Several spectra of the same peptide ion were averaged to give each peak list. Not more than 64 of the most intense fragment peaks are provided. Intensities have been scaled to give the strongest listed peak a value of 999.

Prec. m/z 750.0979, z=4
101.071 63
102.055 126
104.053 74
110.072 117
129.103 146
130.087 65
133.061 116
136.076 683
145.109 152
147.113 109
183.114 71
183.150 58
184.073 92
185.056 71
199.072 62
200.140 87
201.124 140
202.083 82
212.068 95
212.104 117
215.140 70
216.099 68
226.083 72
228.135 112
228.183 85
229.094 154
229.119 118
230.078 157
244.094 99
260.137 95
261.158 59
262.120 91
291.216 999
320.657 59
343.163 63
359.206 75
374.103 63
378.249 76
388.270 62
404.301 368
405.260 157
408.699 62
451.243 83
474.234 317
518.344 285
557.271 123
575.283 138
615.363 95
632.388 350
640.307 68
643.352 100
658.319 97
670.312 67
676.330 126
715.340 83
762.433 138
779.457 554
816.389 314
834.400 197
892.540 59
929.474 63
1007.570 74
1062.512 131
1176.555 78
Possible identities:
1. (+144.10)-DVDTTGTLDNYGM(+15.99)GNEM(+15.99)DIFNNLK(+144.10) (0.99)
Modifications: an iTRAQ 4-plex tag on the N-terminus, oxidation on M13, oxidation on M17 and an iTRAQ 4-plex tag on K24
Chemical formula: C120[13C]6H197N31[15N]2O47S2
Monoisotopic mass: 2996.3623 Da
Intensity explained: 78%
Bond coverage: 15 of 23
Protein: Serine-repeat antigen protein 5 (SERA5, Q9TY95)
Location: 450-473
Taxon: Plasmodium falciparum
Stretches of unproven order: G6-T7, L8-D9, Y11-M17
Matched peaks: 102.055 imm(E) | 104.053 imm(M) | 136.076 imm(Y) | 145.109 whole tag | 200.140 internal NL-CO | 201.124 internal LD-CO | 202.083 internal DN-CO | 215.140 internal TL | 216.099 internal NE-CO | 226.083 internal NE-H2O | 228.135 internal NL | 229.094 internal NN | 229.119 internal LD | 230.078 internal DN | 244.094 internal NE | 260.137 b1 | 261.158 internal IF | 262.120 internal FN | 291.216 y1 | 343.163 internal LDN | 359.206 b2 | 404.301 y2 | 474.234 b3 | 518.344 y3 | 557.271 b4-H2O | 575.283 b4 | 615.363 y4-NH3 | 632.388 y4 | 658.319 b5-H2O | 676.330 b5 | 715.340 b6-H2O | 762.433 y5-NH3 | 779.457 y5 | 816.389 b7-H2O | 834.400 b7 | 892.540 y6 | 929.474 b8-H2O | 1007.570 y7 | 1062.512 b9 | 1176.555 b10

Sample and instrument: This one is from Plasmodium falciparum. Fragmentation was done with HCD.